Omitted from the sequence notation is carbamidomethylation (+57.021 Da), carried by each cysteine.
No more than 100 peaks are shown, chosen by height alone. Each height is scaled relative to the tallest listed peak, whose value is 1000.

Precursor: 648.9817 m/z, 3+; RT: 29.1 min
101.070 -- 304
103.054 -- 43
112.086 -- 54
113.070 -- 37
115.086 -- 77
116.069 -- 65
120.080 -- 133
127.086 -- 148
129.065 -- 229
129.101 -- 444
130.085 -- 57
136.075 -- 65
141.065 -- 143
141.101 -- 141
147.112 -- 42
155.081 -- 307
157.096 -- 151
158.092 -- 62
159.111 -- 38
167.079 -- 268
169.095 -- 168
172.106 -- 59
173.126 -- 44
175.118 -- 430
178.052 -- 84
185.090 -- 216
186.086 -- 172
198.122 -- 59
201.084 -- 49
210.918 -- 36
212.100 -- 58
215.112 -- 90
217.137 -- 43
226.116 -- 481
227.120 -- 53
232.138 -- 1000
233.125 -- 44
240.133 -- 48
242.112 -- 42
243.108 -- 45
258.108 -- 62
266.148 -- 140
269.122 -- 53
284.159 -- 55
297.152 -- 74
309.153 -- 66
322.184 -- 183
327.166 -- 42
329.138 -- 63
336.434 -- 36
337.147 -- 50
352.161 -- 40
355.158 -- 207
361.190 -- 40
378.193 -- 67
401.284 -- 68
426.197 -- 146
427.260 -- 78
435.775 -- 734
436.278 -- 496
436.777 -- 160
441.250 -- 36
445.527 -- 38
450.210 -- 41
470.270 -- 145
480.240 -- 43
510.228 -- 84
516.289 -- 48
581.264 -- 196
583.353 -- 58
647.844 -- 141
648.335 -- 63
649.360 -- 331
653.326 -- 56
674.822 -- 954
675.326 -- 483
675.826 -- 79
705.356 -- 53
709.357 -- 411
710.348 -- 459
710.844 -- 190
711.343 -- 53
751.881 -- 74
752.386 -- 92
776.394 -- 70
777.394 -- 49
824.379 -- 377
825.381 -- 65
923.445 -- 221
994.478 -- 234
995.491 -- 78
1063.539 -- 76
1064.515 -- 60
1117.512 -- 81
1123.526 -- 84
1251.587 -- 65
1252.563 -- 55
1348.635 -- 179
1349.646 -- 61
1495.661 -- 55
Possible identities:
#1 GAGGPSVAPGAEAVDKAYDGR [confident, 99%]
Monoisotopic mass: 1943.9337 Da
Explained intensity: 63%
Bond coverage: 15 of 20
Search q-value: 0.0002
Protein match: Probable cytosol aminopeptidase (pepA, Q9S2Q7)
Taxon: Streptomyces coelicolor
Order taken from the database: G1-A2, P5-V7, G10-A11, Y18-D19
Fragment annotation:
| m/z | ion |
|---|---|
| 175.118 | y1 |
| 232.138 | y2 |
| 510.228 | y4 |
| 581.264 | y5 |
| 709.357 | y6 |
| 824.379 | y7 |
| 923.445 | y8 |
| 994.478 | y9 |
| 1123.526 | y10 |
| 1251.587 | y12 |
| 1348.635 | y13 |
| 674.822 | y13++ |
| 710.348 | y14++ |
| 129.065 | b2 |
| 186.086 | b3 |
| 243.108 | b4 |
| 215.112 | y2-NH3 |
| 101.070 | a2 |
| 158.092 | a3 |
| 127.086 | internal GP-CO |
| 141.101 | internal AP-CO |
| 155.081 | internal GP |
| 157.096 | internal PS-CO |
| 167.079 | internal PS-H2O |
| 169.095 | internal AP |
| 185.090 | internal PS |
| 201.084 | internal AE |
| 212.100 | internal GGP |
| 226.116 | internal APG |
| 242.112 | internal GPS |
| 258.108 | internal GAE |
| 266.148 | internal PSV-H2O |
| 284.159 | internal PSV |
| 297.152 | internal APGA |
| 355.158 | internal PGAE |
| 426.197 | internal PGAEA |
| 112.086 | immonium R-NH3 |
| 136.075 | immonium Y |
| 227.120 | internal APG iso1 |
| 675.326 | y13++ iso1 |
| 675.826 | y13++ iso2 |
| 710.844 | y14++ iso1 |
| 711.343 | y14++ iso2 |
| 825.381 | y7 iso1 |
| 1349.646 | y13 iso1 |

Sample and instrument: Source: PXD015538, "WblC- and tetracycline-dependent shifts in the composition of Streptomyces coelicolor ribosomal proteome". The sample was prepared from Streptomyces coelicolor A3(2). The sample: strain: A3(2); material: 70S ribosome fraction; genotype: wild type; treatment: untreated. Enzyme used for proteolysis: trypsin. MS/MS on Q Exactive, fragmentation by HCD.